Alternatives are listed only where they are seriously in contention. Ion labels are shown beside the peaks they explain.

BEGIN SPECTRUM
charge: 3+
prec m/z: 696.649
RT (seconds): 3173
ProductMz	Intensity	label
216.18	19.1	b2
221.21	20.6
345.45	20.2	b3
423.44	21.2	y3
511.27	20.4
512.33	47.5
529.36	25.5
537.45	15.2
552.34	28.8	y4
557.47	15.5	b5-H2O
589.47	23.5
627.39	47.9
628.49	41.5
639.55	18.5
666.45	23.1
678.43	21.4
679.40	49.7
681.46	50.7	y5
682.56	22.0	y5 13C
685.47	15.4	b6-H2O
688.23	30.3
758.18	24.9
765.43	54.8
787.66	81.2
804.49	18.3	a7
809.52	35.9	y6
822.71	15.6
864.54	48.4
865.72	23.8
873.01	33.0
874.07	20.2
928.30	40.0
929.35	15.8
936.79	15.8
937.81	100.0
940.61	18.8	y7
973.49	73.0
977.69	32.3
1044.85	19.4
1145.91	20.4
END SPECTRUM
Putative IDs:
1. (+57.02)-SAETEKEMANMKEEFEK (prob. 0.65)

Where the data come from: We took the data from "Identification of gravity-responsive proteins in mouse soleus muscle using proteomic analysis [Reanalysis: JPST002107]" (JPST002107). Origin (species): Mus musculus. Enzyme used for proteolysis: trypsin. Tandem mass spectra were obtained on LTQ Orbitrap Elite by means of CID fragmentation. Fragment tolerance: 0.5 m/z.